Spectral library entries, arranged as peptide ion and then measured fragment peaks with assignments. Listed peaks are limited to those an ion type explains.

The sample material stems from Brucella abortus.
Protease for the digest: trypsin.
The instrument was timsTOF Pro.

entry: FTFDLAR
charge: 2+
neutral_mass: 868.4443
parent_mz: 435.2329
221.127; 142 (a2)
249.122; 315 (b2)
359.244; 240 (y3)
364.153; 110 (int(TFD))
474.268; 562 (y4)
477.238; 100 (int(TFDL))
604.306; 203 (y5-NH3)
621.336; 1000 (y5)
704.373; 154 (y6-H2O)
722.390; 541 (y6)
Certainty: 90%